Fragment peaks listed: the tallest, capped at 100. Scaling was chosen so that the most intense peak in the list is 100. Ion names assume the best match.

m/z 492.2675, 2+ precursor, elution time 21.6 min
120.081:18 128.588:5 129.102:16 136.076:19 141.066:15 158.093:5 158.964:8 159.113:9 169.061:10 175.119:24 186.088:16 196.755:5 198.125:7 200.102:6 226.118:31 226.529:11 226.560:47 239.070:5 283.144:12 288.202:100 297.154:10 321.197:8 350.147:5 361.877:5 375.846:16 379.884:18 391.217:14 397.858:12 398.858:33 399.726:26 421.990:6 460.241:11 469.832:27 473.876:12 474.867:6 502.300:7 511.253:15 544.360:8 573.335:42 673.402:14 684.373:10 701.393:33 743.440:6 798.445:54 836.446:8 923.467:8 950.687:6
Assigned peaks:
158.093  a2
169.061  b2-NH3
175.119  y1
186.088  b2
198.125  int(PQ-CO)
200.102  int(QA)
226.118  int(PQ)
283.144  b3
288.202  y2
297.154  int(PQA)
391.217  y7-NH3++
399.726  y7++
502.300  y4
511.253  int(PQAVD)
573.335  y5
684.373  y6-NH3
701.393  y6
798.445  y7
Assignment: ANPQAVDIR (prob. 0.99)
Mods: none | Chemical formula: C41H70N14O14 | Precursor error: +0.9 ppm | Matched intensity: 54% | Bonds covered: 6 of 8 | Precursor neutral mass: 982.520 Da

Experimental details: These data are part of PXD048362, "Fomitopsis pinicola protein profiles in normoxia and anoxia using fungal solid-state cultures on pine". The biological source of the sample is Fomitopsis pinicola. Protein digestion was performed with trypsin. The mass spectrometer was Orbitrap Exploris 480.